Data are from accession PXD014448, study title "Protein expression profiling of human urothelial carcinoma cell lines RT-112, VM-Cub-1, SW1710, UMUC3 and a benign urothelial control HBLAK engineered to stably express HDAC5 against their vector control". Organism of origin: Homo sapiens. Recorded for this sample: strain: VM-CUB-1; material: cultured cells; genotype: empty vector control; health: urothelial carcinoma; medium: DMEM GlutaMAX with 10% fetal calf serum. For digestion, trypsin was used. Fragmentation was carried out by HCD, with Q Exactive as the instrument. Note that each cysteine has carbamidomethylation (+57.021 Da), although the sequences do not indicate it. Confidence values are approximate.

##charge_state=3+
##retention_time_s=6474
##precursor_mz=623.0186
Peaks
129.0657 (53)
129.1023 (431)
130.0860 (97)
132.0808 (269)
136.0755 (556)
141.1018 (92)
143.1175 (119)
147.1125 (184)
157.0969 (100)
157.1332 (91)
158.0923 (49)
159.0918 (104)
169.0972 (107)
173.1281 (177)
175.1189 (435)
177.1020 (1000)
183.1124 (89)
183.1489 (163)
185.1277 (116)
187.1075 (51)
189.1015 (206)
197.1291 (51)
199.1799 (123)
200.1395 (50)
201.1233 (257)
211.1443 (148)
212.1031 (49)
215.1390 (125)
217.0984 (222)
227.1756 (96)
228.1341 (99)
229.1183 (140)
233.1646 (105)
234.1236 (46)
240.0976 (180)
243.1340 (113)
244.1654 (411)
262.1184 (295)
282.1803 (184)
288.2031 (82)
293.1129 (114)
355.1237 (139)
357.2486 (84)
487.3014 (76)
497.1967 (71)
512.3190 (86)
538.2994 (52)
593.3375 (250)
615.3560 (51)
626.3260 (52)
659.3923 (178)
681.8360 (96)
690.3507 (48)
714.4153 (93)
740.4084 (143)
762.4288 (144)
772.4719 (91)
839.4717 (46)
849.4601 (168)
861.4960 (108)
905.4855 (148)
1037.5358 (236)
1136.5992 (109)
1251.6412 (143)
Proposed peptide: KQLAAFLEGFYEIIPK - very likely
Intensity explained: 24%; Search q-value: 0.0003; Protein's organism: Homo sapiens; Measured neutral mass: 1866.034 Da; Stretches of unproven order: K1-A5, E8-I13
Interpreted peaks: 147.1125 y1+ | 244.1654 y2+ | 357.2486 y3+ | 512.3190 b5+ | 659.3923 b6+ | 772.4719 b7+ | 129.1023 y1-H2O+ | 130.0860 y1-NH3+ | 1251.6412 b11-NH3+ | 626.3260 b11-NH3++ | 690.3507 b12-H2O++ | 136.0755 imm(Y)